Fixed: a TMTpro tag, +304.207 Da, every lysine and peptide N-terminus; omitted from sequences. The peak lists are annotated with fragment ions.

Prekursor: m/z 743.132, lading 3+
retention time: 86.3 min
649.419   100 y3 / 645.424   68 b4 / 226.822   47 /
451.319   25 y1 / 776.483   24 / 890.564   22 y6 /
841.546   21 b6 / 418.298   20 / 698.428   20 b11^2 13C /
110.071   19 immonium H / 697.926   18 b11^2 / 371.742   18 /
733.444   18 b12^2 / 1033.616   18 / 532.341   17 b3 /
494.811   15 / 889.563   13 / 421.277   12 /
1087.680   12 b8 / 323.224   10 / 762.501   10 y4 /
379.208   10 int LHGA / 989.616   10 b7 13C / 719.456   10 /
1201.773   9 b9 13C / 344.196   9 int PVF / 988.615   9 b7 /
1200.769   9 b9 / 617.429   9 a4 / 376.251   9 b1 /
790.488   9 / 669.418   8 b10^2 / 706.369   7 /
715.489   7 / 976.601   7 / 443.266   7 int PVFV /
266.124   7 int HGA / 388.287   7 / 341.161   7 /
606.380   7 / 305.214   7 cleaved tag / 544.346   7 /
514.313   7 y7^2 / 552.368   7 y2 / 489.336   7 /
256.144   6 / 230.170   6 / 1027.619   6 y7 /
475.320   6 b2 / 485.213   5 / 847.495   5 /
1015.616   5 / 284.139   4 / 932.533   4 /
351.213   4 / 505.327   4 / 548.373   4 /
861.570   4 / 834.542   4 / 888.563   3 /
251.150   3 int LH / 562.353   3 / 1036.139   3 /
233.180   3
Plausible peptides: {"AVGIPVFVLHGAIPTK": 0.99}
Modified residues: only the fixed ones | Molecular formula: C94[13C]14H177N21[15N]4O24 | Calculated mass: 2226.3749 Da | Cleavages seen: 14 of 15 | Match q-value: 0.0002 | Protein: Putative helicase/SNF2 family domain protein (Bd1666, Q6MMG5) | Residues: 1192-1207 | Taxon: Bdellovibrio bacteriovorus

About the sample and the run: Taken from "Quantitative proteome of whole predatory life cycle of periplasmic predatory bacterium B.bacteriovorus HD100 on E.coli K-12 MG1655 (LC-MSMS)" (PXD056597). The biological material was derived from Bdellovibrio bacteriovorus HD100. Conditions of this sample: strain: HD100 and K-12 MG1655; material: cell pellet; genotype: wild type; medium: Ca/HEPES buffer. Cleavage enzyme: trypsin. The measurements were made on Orbitrap Fusion Lumos.